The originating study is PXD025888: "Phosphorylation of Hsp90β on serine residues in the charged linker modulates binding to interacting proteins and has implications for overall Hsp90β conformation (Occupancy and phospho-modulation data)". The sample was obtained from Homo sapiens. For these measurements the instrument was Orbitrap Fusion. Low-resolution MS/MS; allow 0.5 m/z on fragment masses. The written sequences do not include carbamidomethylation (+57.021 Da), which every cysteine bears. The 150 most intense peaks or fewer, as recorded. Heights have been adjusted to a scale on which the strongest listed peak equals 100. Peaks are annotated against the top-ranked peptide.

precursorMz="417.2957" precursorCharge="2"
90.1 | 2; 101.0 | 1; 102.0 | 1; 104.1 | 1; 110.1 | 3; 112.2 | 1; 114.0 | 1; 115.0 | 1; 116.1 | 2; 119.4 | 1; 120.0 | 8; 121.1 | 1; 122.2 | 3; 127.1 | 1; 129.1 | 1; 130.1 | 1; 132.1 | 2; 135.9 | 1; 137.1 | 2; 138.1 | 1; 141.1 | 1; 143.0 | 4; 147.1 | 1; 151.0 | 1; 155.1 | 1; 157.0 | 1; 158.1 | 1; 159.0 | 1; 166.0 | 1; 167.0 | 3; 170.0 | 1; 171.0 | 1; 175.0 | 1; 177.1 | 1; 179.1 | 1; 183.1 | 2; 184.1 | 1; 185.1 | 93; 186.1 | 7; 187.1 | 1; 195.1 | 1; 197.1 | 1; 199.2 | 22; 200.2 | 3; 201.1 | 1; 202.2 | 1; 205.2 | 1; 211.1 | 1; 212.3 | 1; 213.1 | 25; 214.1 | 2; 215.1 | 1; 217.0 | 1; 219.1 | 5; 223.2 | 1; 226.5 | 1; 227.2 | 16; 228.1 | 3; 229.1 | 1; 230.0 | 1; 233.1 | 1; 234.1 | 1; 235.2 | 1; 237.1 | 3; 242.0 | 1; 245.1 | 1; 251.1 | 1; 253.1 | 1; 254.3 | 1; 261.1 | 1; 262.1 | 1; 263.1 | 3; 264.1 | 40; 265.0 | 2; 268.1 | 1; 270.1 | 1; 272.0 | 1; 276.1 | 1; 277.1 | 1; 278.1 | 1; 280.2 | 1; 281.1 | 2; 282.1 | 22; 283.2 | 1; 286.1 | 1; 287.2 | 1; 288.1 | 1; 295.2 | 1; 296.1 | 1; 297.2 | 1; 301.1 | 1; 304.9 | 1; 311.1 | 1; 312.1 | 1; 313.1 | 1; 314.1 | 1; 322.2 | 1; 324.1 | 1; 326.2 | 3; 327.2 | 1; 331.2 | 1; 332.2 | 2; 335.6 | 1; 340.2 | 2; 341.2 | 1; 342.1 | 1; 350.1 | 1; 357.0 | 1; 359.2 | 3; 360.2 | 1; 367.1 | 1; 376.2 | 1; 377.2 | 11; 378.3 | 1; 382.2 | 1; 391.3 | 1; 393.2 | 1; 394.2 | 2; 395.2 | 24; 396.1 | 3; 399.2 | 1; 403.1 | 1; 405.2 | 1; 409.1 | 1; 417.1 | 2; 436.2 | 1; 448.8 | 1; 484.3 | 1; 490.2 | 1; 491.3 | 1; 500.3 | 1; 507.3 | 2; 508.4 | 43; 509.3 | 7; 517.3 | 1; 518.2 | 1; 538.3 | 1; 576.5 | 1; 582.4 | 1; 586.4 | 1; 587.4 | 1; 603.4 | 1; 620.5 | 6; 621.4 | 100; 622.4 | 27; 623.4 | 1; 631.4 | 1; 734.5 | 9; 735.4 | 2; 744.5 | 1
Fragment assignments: 282.1 -> y2 +PR(+10), 395.2 -> y3 +L, 508.4 -> y4 +I, 621.4 -> y5 +L, 734.5 -> y6 +I, 213.1 -> b2 +VI, 326.2 -> b3 +L, 167.0 -> y1-18, 264.1 -> y2-18, 377.2 -> y3-18, 185.1 -> y1 or a2, 378.3 -> y3-18 13C, 396.1 -> y3 13C, 509.3 -> y4 13C, 622.4 -> y5 13C, 735.4 -> y6 13C
Candidate: VILILPR(+10)
ID confidence: 50%
Runners-up: VLLLLPR(+10) [50%]
Precursor neutral mass: 832.577 Da